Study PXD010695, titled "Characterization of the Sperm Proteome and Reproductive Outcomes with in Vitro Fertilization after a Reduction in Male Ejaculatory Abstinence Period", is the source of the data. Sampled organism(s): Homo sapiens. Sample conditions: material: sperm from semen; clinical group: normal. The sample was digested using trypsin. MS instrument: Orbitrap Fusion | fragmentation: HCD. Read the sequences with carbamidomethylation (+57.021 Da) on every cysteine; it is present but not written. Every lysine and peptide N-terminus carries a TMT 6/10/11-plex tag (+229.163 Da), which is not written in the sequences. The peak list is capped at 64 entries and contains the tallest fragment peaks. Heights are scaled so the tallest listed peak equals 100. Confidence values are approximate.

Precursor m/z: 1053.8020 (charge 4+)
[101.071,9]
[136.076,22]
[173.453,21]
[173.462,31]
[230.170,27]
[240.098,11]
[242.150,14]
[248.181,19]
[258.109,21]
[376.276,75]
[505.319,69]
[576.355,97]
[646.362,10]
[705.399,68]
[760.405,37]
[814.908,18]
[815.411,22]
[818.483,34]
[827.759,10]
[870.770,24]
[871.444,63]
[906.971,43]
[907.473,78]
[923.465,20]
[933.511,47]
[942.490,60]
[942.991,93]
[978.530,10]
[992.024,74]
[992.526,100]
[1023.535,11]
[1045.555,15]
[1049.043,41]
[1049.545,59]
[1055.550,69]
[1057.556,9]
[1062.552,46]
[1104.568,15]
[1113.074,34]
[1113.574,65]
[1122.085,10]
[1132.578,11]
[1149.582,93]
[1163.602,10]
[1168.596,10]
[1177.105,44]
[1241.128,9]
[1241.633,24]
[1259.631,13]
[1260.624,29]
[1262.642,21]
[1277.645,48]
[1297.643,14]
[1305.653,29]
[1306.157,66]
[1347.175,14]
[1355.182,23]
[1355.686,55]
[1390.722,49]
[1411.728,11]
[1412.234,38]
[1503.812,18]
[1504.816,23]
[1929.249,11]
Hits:
- ISSENYEPLQTHLAAVNQQQEVLLQSEDLEAEK (99%)
Modifications: only the fixed ones
Molecular formula: C177[13C]8H297N45[15N]2O64
Mass error: +3.5 ppm
Bonds covered: 24 of 32
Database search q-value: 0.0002
Species: Homo sapiens
Neutral mass: 4211.179 Da
Marked peaks: 101.071 -> imm(Q), 136.076 -> imm(Y), 230.170 -> whole tag, 240.098 -> internal-QE-H2O, 242.150 -> internal-LQ, 258.109 -> internal-QE, 376.276 -> y1, 505.319 -> y2, 576.355 -> y3, 646.362 -> b4, 705.399 -> y4, 760.405 -> b5, 814.908 -> b12^2+, 815.411 -> b12^2+ isotope, 818.483 -> y5, 871.444 -> b13^2+, 906.971 -> b14^2+, 907.473 -> b14^2+ isotope, 923.465 -> b6, 933.511 -> y6, 942.490 -> b15^2+, 942.991 -> b15^2+ isotope, 992.024 -> b16^2+, 992.526 -> b16^2+ isotope, 1049.043 -> b17^2+, 1049.545 -> precursor-NH3^4+, 1062.552 -> y7, 1104.568 -> b18-NH3^2+, 1113.074 -> b18^2+, 1113.574 -> b18^2+ isotope, 1168.596 -> b19-NH3^2+, 1177.105 -> b19^2+, 1241.128 -> b20^2+, 1241.633 -> b20^2+ isotope, 1259.631 -> y9-H2O, 1260.624 -> y9-NH3, 1262.642 -> b9, 1277.645 -> y9, 1305.653 -> b21^2+, 1306.157 -> b21^2+ isotope, 1355.182 -> b22^2+, 1355.686 -> b22^2+ isotope, 1411.728 -> b23^2+, 1503.812 -> y11, 1504.816 -> y11 isotope